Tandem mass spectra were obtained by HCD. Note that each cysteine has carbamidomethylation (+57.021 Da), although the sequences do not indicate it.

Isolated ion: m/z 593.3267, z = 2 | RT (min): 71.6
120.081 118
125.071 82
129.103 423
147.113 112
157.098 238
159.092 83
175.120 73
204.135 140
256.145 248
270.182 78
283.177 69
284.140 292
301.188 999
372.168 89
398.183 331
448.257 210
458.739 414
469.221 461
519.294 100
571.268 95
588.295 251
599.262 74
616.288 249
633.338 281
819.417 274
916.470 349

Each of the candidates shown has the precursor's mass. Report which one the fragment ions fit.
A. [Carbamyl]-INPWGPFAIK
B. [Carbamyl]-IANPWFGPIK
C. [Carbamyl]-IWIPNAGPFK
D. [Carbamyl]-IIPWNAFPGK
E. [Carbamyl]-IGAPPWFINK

It's D: [Carbamyl]-IIPWNAFPGK.

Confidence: 99%
What each peak is:
- y1, 147.11
- y2, 204.14
- y3, 301.19
- y4, 448.26
- y5, 519.29
- y6, 633.34
- y7, 819.42
- y8, 916.47
- y8^2, 458.74
- b1, 157.10
- b2, 270.18
- y3-18, 283.18
- a1, 129.10
- int(PW-28), 256.15
- int(PW), 284.14
- int(WNA), 372.17
- int(PWN), 398.18
- int(PWNA), 469.22
- int(PWNAF), 616.29
- Imm-F, 120.08
- Imm-W, 159.09